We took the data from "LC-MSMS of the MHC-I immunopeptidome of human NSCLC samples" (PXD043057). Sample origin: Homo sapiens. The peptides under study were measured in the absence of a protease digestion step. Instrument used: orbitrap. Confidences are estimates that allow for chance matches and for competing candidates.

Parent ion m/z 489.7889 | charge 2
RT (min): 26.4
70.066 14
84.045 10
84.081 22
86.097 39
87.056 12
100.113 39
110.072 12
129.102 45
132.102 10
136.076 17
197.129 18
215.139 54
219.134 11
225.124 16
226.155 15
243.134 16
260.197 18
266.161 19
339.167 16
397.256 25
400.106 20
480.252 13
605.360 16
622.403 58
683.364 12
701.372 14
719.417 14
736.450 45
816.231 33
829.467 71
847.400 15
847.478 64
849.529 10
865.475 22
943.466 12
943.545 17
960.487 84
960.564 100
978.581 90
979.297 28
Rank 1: ELNPKHKL (secure)
Modified residues: none | Chemical formula: C44H75N13O12 | Theoretical neutral mass: 977.5658 Da | Cleavages seen: 6 of 7 | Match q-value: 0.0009
Assignments:
70.066 14 (imm(P))
84.045 10 (imm(E-H2O))
84.081 22 (imm(K-NH3))
86.097 39 (imm(L/I))
87.056 12 (imm(N))
100.113 39 (unassigned)
110.072 12 (imm(H))
129.102 45 (unassigned)
132.102 10 (y1)
136.076 17 (unassigned)
197.129 18 (unassigned)
215.139 54 (a2)
219.134 11 (unassigned)
225.124 16 (b2-H2O)
226.155 15 (internal-PK)
243.134 16 (b2)
260.197 18 (y2)
266.161 19 (internal-KH)
339.167 16 (b3-H2O)
397.256 25 (y3)
400.106 20 (unassigned)
480.252 13 (unassigned)
605.360 16 (unassigned)
622.403 58 (y5)
683.364 12 (unassigned)
701.372 14 (b6-H2O)
719.417 14 (y6-NH3)
736.450 45 (y6)
816.231 33 (unassigned)
829.467 71 (b7-H2O)
847.400 15 (unassigned)
847.478 64 (b7)
849.529 10 (y7)
865.475 22 (unassigned)
943.466 12 (unassigned)
943.545 17 (unassigned)
960.487 84 (unassigned)
960.564 100 (unassigned)
978.581 90 (unassigned)
979.297 28 (unassigned)